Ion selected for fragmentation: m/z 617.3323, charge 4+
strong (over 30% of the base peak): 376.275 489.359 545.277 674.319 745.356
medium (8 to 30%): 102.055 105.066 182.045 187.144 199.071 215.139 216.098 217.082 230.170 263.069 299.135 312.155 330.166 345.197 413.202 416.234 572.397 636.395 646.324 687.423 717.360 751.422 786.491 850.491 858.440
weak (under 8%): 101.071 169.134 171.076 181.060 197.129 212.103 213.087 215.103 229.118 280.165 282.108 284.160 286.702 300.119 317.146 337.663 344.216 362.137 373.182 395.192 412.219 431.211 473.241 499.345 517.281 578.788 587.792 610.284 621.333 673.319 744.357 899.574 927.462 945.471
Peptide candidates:
#1 (+229.16)-DAEEAISQTIDTIVDM(+15.99)IK(+229.16) - 0.99
Molecular formula: C100[13C]8H182N22[15N]2O38S
Calculated mass: 2465.2977 Da
Matched intensity: 84%
Taxon: Homo sapiens
Observed mass: 2465.300 Da
Residues the ladder does not order: Q8-I13
Peak assignments:
| m/z | ion |
|---|---|
| 376.28 | y_1 |
| 489.36 | y_2 |
| 636.40 | y_3 |
| 751.42 | y_4 |
| 850.49 | y_5 |
| 345.20 | b_1 |
| 416.23 | b_2 |
| 545.28 | b_3 |
| 674.32 | b_4 |
| 745.36 | b_5 |
| 858.44 | b_6 |
| 945.47 | b_7 |
| 572.40 | y_3-CH4SO |
| 687.42 | y_4-CH4SO |
| 786.49 | y_5-CH4SO |
| 899.57 | y_6-CH4SO |
| 927.46 | b_7-H2O |
| 517.28 | a_3 |
| 646.32 | a_4 |
| 717.36 | a_5 |
| 187.14 | TI-CO internal |
| 197.13 | TI-H2O internal |
| 199.07 | DT-H2O internal |
| 215.10 | VD internal |
| 215.14 | TI internal |
| 216.10 | SQ internal |
| 217.08 | DT internal |
| 229.12 | ID internal |
| 263.07 | DM(+15.99) internal |
| 299.14 | SQT-H2O internal |
| 312.16 | TID-H2O internal |
| 317.15 | SQT internal |
| 330.17 | TID internal |
| 362.14 | VDM(+15.99) internal |
| 431.21 | TIDT internal |
| 101.07 | imm(Q) |
| 102.06 | imm(E) |
| 230.17 | tag ion |

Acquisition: Sample species: Homo sapiens. Sample conditions: run type: fraction series; material: corneal stroma tissue (surgical lenticule); clinical group: myopia; tmt channels: low myopia (3 pools) and high myopia (3 pools); fraction: fraction 5. For digestion, trypsin was used. Instrument used: Q Exactive. Fragmentation used: HCD.